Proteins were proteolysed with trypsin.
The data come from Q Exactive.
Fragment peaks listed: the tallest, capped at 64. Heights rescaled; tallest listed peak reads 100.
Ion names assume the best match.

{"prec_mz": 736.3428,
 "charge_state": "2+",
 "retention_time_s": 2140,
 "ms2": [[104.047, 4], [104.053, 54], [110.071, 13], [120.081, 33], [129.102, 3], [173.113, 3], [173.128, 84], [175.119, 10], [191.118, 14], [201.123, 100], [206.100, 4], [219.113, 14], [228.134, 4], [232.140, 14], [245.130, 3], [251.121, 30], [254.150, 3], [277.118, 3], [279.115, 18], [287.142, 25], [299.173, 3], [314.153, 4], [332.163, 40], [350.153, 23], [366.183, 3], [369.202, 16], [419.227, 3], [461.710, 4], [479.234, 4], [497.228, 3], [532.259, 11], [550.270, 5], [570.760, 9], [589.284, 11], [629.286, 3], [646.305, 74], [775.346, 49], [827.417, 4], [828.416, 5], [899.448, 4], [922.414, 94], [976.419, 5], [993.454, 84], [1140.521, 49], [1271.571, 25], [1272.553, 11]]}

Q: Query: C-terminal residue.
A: Arginine (R)

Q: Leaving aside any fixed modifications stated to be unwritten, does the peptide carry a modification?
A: No, there is none to report.

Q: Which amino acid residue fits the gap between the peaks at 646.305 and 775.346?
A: Gap of 129.041 observed, consistent with residue mass 129.043 for glutamate (E).

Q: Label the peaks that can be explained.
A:
  201.123 b2
  922.414 y8
  993.454 y9
  173.128 a2
  646.305 y6
  104.053 imm M
  775.346 y7
  1140.521 y10
  332.163 b3
  120.081 imm F
  251.121 int(MF-28)
  1271.571 y11
  350.153 int(MFA)
  279.115 int(MF)
  369.202 y3
  191.118 int(FA-28)
  232.140 y2
  219.113 int(FA)
  110.071 imm H
  532.259 y4
  589.284 y5
  175.119 y1
  570.760 y10^2
  976.419 y9-17
  550.270 b5
  461.710 y8^2
  314.153 b3-18
  479.234 b4
  497.228 y9^2
  366.183 int(FAF)
  277.118 int(FE)
  245.130 int(LM)

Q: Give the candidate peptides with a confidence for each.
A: SLMFAFEGGYHGR
Confidence: 99%
Not ruled out: none close

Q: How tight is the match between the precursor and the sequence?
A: Taking 736.3430 as the calculated m/z, the error equals -0.3 ppm.

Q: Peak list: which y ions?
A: y1, y2, y3, y4, y5, y6, y7, y8, y9, y10 and y11.

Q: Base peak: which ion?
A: m/z: 201.123 | Ion: b2 | Description: the first 2 residues (SL), charge 1+